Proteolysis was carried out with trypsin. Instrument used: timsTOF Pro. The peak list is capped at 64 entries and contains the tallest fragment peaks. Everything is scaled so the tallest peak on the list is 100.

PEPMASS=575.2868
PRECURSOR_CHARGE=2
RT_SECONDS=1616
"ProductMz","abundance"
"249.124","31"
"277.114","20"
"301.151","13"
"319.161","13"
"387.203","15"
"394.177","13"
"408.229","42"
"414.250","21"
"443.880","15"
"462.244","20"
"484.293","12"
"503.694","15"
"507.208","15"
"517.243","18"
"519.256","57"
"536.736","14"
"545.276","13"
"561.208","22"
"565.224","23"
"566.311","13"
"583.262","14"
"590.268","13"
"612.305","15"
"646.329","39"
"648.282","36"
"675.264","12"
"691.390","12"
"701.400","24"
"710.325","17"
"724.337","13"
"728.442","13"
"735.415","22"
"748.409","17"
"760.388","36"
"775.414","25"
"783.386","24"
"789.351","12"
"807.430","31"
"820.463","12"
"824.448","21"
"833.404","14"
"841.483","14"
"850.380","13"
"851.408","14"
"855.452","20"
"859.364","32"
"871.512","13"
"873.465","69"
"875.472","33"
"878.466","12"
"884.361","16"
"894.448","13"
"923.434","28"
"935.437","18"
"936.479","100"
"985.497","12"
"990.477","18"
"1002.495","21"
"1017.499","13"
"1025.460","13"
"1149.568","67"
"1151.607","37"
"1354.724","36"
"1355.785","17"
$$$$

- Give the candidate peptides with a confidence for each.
  * FELNTHFNK (99%)

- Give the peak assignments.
  a(2) 249.124, b(2) 277.114, y(3) 408.229, y(4) 545.276, y(5) 646.329, b(6)-H2O 724.337, y(6) 760.388, y(7)-H2O 855.452, y(7) 873.465, y(8) 1002.495, prec 1149.568

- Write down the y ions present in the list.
  y3, y4, y5, y6, y7 and y8.

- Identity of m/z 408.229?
  m/z 408.229 is y(3): the last 3 residues (FNK), charge 1+.

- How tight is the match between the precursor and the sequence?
  The theoretical value, m/z 575.2880, yields a relative error of -2.1 ppm.